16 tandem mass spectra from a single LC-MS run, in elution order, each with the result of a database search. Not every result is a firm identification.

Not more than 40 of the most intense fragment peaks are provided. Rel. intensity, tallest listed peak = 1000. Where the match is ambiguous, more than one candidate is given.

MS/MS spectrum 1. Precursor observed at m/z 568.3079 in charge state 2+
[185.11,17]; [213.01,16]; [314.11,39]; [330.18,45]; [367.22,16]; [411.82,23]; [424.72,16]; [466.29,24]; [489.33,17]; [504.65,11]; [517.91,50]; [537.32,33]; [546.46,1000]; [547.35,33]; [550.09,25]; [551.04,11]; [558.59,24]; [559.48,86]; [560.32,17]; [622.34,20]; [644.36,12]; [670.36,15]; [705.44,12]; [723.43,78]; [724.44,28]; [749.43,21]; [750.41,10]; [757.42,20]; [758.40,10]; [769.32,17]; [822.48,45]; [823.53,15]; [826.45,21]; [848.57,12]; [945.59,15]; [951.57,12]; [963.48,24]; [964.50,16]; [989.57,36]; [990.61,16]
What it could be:
- (+26.02)-TGEVTRVGYK	80%
Observed mass: 1134.601 Da
Marked peaks:
314.11 → b3
367.22 → y3
411.82 → y7 2+
466.29 → y4
559.48 → precursor-H2O 2+
622.34 → y5
670.36 → b6
723.43 → y6
724.44 → y6 13C
822.48 → y7
823.53 → y7 13C
826.45 → b8
989.57 → b9

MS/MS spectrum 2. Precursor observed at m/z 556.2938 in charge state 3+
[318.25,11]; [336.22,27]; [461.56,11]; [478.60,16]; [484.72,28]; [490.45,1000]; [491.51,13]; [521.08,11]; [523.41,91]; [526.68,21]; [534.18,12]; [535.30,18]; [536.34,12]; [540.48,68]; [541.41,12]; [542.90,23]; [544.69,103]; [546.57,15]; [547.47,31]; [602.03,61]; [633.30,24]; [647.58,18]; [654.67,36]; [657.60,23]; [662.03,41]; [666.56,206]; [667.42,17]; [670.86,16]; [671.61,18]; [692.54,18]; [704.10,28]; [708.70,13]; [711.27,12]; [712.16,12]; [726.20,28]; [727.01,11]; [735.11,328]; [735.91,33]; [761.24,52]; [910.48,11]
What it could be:
- VVHEDNAAIRGMINK	99%
Mods: none; Intensity explained: 71%; Taxon: Bacillus subtilis; Observed mass: 1665.860 Da; Termini: one end was not made by the enzyme; Residues the ladder does not order: D5-I13
Marked peaks:
336.22 → b3
490.45 → y13 3+
523.41 → y14 3+
602.03 → y11 2+
666.56 → y12 2+
704.10 → b13 2+
735.11 → y13 2+
761.24 → b14 2+

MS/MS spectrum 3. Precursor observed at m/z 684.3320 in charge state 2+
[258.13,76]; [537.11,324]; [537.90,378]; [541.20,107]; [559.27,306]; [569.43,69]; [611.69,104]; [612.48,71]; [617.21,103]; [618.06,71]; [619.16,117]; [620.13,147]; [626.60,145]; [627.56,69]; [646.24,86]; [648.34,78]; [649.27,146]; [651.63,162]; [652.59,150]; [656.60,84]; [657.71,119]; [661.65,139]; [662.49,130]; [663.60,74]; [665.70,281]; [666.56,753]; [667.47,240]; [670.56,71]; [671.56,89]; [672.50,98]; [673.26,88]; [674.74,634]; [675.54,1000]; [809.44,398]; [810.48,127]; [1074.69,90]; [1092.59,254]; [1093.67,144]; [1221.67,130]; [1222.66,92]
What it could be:
- ENVRFYPGEEK	99%
Mods: none; Intensity explained: 37%; Taxon: Bacillus subtilis; Observed mass: 1366.649 Da; Termini: one end was not made by the enzyme; Residues the ladder does not order: N2-F5, P7-E9
Marked peaks:
258.13 → y2-H2O
559.27 → y5
620.13 → y10 2+
646.24 → b5
675.54 → precursor-H2O 2+
809.44 → b6
810.48 → b6 13C
1074.69 → b9-H2O
1092.59 → b9
1093.67 → b9 13C
1221.67 → b10
1222.66 → b10 13C

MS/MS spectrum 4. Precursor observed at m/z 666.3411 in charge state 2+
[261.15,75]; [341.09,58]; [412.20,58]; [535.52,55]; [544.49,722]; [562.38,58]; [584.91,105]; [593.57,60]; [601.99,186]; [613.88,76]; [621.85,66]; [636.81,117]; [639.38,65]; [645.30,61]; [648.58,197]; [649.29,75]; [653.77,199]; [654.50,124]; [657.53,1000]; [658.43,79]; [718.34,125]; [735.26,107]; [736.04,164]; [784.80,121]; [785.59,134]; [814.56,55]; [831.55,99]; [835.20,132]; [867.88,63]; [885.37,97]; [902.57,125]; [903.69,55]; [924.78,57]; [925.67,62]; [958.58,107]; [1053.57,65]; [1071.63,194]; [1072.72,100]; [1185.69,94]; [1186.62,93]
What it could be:
- EDNAAIRGMINK	99%
Mods: none; Intensity explained: 58%; Taxon: Bacillus subtilis; Observed mass: 1330.668 Da; Termini: one end was not made by the enzyme; Residues the ladder does not order: N3-A4, G8-M9
Marked peaks:
261.15 → y2
341.09 → b3-H2O
412.20 → b4-H2O
544.49 → y10 2+
562.38 → y5
601.99 → y11 2+
657.53 → precursor-H2O 2+
718.34 → y6
814.56 → y7-NH3
831.55 → y7
902.57 → y8
903.69 → y8 13C
958.58 → b9
1053.57 → b10-H2O
1071.63 → b10
1072.72 → b10 13C
1185.69 → b11

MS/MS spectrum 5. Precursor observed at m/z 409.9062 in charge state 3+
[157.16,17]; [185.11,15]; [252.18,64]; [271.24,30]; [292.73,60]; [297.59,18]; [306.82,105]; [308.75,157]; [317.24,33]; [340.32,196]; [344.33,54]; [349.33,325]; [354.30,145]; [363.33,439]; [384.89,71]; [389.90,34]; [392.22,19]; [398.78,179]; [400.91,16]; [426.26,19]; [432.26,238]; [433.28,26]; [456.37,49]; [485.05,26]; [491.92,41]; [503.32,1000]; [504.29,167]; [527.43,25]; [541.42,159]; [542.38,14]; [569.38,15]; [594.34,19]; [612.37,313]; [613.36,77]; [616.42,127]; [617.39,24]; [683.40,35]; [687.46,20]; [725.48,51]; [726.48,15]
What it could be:
- LRGVDALADAVK	99%
Mods: none; Intensity explained: 78%; Taxon: Bacillus subtilis; Observed mass: 1226.697 Da; Termini: one end was not made by the enzyme; Residues the ladder does not order: L1-D5, V11-K12
Marked peaks:
271.24 → b5 2+
306.82 → b6 2+
308.75 → y6 2+
317.24 → y3
344.33 → y7 2+
354.30 → b7-H2O 2+
363.33 → b7 2+
389.90 → b8-H2O 2+
398.78 → b8 2+
432.26 → y4
433.28 → y4 13C
456.37 → b9 2+
491.92 → b10 2+
503.32 → y5
504.29 → y5 13C
541.42 → b5 or b11 2+
612.37 → b6
613.36 → b6 13C
616.42 → y6
617.39 → y6 13C
687.46 → y7
725.48 → b7
726.48 → b7 13C

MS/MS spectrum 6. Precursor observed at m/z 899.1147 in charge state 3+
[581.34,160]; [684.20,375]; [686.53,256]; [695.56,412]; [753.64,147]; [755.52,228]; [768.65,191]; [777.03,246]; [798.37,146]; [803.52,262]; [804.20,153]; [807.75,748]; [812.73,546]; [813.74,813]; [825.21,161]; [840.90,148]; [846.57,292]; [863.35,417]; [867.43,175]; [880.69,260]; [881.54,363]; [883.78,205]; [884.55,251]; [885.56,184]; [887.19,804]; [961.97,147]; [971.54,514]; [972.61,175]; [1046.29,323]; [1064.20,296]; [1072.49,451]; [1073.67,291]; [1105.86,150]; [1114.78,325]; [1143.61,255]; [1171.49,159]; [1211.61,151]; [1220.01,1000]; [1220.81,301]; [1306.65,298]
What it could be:
- GTVPLHTLRADIDYATSEADTTYGK	99%
Mods: none; Intensity explained: 68%; Taxon: Bacillus subtilis; Observed mass: 2694.322 Da; Termini: one end was not made by the enzyme; Residues the ladder does not order: G1-T2, L5-H6, T7-D11, I12-D13, T21-K25
Marked peaks:
581.34 → b11 2+
684.20 → y6
686.53 → b13-H2O 2+
695.56 → b13 2+
755.52 → y7
777.03 → b14 2+
803.52 → b15-H2O 2+
812.73 → b15 2+
813.74 → y22 3+
846.57 → y23 3+
863.35 → b16 2+
867.43 → y8-NH3
884.55 → y8
885.56 → y8 13C
971.54 → y9
972.61 → y9 13C
1046.29 → y19 2+
1064.20 → b20 2+
1072.49 → y10
1073.67 → y10 13C
1114.78 → y20 2+ or b21 2+
1143.61 → y11
1171.49 → y21 2+
1220.01 → y22 2+
1306.65 → y12

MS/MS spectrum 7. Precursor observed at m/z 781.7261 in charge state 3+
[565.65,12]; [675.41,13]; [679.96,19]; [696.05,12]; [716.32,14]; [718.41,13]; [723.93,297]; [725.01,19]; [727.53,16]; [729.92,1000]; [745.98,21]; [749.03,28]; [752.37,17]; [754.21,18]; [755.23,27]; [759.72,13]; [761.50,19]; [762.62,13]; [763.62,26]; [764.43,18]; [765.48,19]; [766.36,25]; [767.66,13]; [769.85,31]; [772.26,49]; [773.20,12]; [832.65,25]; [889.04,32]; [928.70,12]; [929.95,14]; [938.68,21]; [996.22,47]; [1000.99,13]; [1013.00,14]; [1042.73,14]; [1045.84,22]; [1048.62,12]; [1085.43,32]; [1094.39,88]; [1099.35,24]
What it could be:
- GVPVDVINTVHYGTC(+57.02)N(+0.98)GAEVLK	75%
- GVPVDVIN(+0.98)TVHYGTC(+57.02)NGAEVLK	15%
The peaks do not settle the modification site.
Taxon: Bacillus subtilis; Observed mass: 2342.156 Da
Marked peaks, assuming the first:
723.93 → y20-H2O 3+
729.92 → y20 3+
832.65 → y15 2+
889.04 → y16 2+
938.68 → y17 2+
996.22 → y18 2+
1045.84 → y19 2+
1094.39 → y20 2+
1099.35 → b21 2+

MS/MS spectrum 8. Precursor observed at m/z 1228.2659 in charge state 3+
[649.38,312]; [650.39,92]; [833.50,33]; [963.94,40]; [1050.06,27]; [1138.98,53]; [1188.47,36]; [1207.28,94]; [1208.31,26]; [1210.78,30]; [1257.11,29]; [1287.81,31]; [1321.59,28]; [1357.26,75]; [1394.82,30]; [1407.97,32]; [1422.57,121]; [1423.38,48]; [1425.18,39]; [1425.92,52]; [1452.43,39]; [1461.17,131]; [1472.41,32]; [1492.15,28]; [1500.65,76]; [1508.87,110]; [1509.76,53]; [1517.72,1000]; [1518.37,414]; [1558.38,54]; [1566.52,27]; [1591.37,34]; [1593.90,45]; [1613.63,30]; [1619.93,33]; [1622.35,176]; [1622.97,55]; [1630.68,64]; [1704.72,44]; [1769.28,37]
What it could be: no peptide assigned
Observed mass: 3681.776 Da

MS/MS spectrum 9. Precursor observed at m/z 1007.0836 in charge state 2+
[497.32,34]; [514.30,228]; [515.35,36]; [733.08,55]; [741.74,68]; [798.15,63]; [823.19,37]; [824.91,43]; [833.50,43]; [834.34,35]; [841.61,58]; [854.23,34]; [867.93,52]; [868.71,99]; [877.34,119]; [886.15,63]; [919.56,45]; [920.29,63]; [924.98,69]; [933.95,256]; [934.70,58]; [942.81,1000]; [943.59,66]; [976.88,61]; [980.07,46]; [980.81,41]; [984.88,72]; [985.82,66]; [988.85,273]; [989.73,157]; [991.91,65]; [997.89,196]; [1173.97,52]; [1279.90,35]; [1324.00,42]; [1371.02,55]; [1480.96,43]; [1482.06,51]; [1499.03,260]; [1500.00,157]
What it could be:
- RELDVVREQLTAAIASLK as its M+1 isotope	85%
Mods: none; Intensity explained: 30%; Taxon: Bacillus subtilis; Observed mass: 2012.153 Da (M+1 peak); Residues the ladder does not order: R1-D4, V5-R7, E8-S16
Marked peaks:
497.32 → b4-NH3
514.30 → b4
515.35 → b4 13C
868.71 → b7
877.34 → b16 2+
933.95 → b17 2+
980.81 → b8-NH3
1480.96 → y14-H2O
1499.03 → y14
1500.00 → y14 13C

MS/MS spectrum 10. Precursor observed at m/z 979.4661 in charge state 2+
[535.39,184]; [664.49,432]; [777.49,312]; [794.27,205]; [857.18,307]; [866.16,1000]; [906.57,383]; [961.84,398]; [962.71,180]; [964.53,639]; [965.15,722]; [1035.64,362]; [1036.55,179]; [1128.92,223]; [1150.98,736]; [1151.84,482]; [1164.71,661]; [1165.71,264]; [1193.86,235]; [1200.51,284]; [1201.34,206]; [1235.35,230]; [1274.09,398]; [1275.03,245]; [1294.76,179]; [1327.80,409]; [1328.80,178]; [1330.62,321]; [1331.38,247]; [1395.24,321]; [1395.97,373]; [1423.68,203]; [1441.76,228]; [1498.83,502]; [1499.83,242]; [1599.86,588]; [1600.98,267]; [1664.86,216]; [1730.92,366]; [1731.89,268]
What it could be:
- (+57.02)-GIMTGNYEEEIEQLFK	45%
- GIM(+57.02)TGNYEEEIEQLFK	15%
The peaks do not settle the modification site.
Observed mass: 1956.918 Da
Marked peaks, assuming the first:
535.39 → y4
664.49 → y5
777.49 → y6
794.27 → b7
866.16 → y14 2+
906.57 → y7
1035.64 → y8
1036.55 → y8 13C
1164.71 → y9
1165.71 → y9 13C
1294.76 → b11
1327.80 → y10
1328.80 → y10 13C
1423.68 → b12
1441.76 → y11
1498.83 → y12
1499.83 → y12 13C
1599.86 → y13
1600.98 → y13 13C
1664.86 → b14
1730.92 → y14
1731.89 → y14 13C

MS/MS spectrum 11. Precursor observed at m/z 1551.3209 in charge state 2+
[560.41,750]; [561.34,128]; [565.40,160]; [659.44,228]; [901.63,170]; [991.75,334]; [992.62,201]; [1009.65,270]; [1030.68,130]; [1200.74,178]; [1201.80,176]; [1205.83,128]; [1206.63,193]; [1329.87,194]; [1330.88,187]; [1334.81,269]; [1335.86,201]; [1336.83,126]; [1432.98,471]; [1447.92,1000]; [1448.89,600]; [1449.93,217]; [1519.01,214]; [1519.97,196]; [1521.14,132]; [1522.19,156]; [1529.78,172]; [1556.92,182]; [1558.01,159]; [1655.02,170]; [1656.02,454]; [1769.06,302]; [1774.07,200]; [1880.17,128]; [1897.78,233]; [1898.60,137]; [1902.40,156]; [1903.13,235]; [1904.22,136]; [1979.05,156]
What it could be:
- (+26.02)-LVLNVGYSHPVEIVPEEGIEIEVPSQTK	25%
Observed mass: 3100.627 Da
Marked peaks:
560.41 → y5
561.34 → y5 13C
565.40 → b5
659.44 → y6
901.63 → y8
991.75 → b9-H2O
1009.65 → b9
1030.68 → y9
1200.74 → y11
1205.83 → b11
1329.87 → y12
1330.88 → y12 13C
1334.81 → b12
1335.86 → b12 13C
1447.92 → b13
1448.89 → b13 13C
1519.01 → a14
1655.02 → y15
1979.05 → y18-NH3

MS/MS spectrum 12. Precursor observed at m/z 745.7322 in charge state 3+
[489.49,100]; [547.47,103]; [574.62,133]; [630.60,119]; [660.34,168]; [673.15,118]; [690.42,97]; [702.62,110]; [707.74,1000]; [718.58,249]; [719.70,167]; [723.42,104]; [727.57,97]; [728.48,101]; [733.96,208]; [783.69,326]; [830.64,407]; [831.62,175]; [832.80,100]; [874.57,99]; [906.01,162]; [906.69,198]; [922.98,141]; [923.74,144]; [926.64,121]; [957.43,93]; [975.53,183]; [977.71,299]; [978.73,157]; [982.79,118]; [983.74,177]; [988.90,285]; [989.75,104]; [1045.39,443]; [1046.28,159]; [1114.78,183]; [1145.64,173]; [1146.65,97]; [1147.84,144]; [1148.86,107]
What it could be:
- DRAEASN(+0.98)ETIGLFGLLRMLK	80%
Observed mass: 2234.175 Da
Marked peaks:
489.49 → y8 2+
547.47 → y4
574.62 → y10 2+
707.74 → y19 3+
830.64 → y7
831.62 → y7 13C
975.53 → b9
977.71 → y8
978.73 → y8 13C
982.79 → y18 2+
988.90 → b18 2+
1045.39 → b19 2+
1145.64 → b11
1146.65 → b11 13C
1147.84 → y10
1148.86 → y10 13C

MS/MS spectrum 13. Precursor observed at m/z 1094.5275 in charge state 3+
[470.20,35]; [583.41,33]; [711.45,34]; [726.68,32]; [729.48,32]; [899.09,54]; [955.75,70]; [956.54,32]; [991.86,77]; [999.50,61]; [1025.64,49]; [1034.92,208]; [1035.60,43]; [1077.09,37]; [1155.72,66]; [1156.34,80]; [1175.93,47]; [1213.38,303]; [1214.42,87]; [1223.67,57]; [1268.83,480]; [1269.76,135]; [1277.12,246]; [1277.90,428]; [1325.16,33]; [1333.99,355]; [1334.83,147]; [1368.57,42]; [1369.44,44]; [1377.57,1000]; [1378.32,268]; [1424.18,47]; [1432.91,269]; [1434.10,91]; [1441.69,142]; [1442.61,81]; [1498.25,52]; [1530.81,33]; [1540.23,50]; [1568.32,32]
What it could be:
- ATDLQSIQDEISALTDEIDGISNRTEFN(+0.98)GK	70%
- ATDLQSIQDEISALTDEIDGISN(+0.98)RTEFNGK	15%
The peaks do not settle the modification site.
Taxon: Bacillus subtilis; Observed mass: 3280.561 Da
Marked peaks, assuming the first:
711.45 → b7-H2O
729.48 → b7
899.09 → y16 2+
1025.64 → y19-H2O 2+
1034.92 → y19 2+
1035.60 → y9-H2O
1155.72 → y21 2+
1213.38 → y22 2+
1223.67 → y11
1277.12 → y23 2+
1333.99 → y24 2+
1377.57 → y25 2+
1530.81 → b28-H2O 2+
1568.32 → b29 2+

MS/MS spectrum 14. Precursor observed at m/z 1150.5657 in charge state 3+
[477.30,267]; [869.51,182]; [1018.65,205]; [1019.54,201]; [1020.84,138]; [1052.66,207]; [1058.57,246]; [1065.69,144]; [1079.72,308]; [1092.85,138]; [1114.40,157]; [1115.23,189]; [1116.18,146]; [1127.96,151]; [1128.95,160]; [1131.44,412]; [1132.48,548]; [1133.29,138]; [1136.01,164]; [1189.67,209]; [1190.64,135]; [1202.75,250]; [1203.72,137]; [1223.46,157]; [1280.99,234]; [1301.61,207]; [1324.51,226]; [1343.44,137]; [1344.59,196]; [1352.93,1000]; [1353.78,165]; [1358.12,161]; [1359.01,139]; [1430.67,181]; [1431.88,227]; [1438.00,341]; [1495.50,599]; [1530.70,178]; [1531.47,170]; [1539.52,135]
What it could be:
- YLLAN(+0.98)GLGSDTDIAVQDDIEEEESLDIVRQK	40%
- YLLANGLGSDTDIAVQDDIEEEESLDIVRQ(+0.98)K	20%
- YLLANGLGSDTDIAVQ(+0.98)DDIEEEESLDIVRQK	15%
The peaks do not settle the modification site.
Observed mass: 3448.675 Da
Marked peaks, assuming the first:
1020.84 → y28 3+
1058.57 → y18 2+ or y29 3+
1115.23 → y19 2+
1223.46 → y21 2+
1280.99 → y22 2+ or b24-H2O 2+
1324.51 → y23 2+
1352.93 → y24 2+
1438.00 → y26 2+
1495.50 → y27 2+
1530.70 → y28 2+

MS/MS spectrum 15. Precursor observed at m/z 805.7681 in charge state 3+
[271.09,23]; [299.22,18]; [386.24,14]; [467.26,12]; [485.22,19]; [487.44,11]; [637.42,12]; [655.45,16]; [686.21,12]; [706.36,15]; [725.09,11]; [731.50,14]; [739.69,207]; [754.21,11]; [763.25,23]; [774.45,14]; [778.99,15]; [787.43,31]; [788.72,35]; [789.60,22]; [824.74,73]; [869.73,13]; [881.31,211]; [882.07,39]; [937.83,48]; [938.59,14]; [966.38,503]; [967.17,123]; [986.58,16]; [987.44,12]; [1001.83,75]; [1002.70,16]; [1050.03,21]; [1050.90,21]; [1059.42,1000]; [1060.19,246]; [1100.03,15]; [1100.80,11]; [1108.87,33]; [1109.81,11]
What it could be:
- AGAVN(+0.98)AGLLAAQILSAFDEDLARK	50%
- AGAVNAGLLAAQ(+0.98)ILSAFDEDLARK	30%
The peaks do not settle the modification site.
Observed mass: 2414.282 Da
Marked peaks, assuming the first:
739.69 → y21 3+
763.25 → y22 3+
824.74 → y15 2+
881.31 → y16 2+
937.83 → y17 2+
966.38 → y18 2+
1001.83 → y19 2+
1050.03 → y20-H2O 2+
1059.42 → y20 2+
1108.87 → y21 2+

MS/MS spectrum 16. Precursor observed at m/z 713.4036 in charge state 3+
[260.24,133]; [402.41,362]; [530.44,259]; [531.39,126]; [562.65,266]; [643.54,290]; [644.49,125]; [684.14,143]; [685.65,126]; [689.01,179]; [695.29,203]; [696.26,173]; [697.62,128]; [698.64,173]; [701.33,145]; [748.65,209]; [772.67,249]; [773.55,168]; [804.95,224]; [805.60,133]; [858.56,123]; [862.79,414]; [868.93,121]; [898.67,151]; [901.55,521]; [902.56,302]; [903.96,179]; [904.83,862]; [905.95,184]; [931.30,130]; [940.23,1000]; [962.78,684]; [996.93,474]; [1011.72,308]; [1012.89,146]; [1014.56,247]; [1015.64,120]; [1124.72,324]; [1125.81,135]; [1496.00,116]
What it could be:
- ITLSPEGAQ(+0.98)LLLEEIQAALK	95%
Mods: deamidation on Q9; Intensity explained: 81%; Taxon: Bacillus subtilis; Observed mass: 2137.189 Da; Residues the ladder does not order: I1-T2, L3-S4, P5-G7
Marked peaks:
260.24 → y2
402.41 → y4
530.44 → y5
643.54 → y6
644.49 → y6 13C
684.14 → b13 2+
685.65 → y12 2+
698.64 → b7
748.65 → b14 2+
772.67 → y7
804.95 → b15 2+ or y15-H2O 2+
862.79 → y16 2+
868.93 → b16 2+
898.67 → b9
901.55 → y8
902.56 → y8 13C
904.83 → b17 2+
931.30 → b18-H2O 2+
940.23 → b18 2+
962.78 → y18 2+
996.93 → b19 2+
1011.72 → b10
1012.89 → b10 13C
1014.56 → y9
1015.64 → y9 13C
1124.72 → b11
1125.81 → b11 13C
1496.00 → b14

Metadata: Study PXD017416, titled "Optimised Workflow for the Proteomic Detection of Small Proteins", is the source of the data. The biological material was derived from Bacillus subtilis subsp. subtilis str. 168. Experimental condition: strain: 168 trp+; material: cells (intracellular proteins); extract: Lys-C digest; method: LTQ Orbitrap Elite, CID. Fragmentation technique: CID. MS2 resolution: low (0.5 m/z tolerance).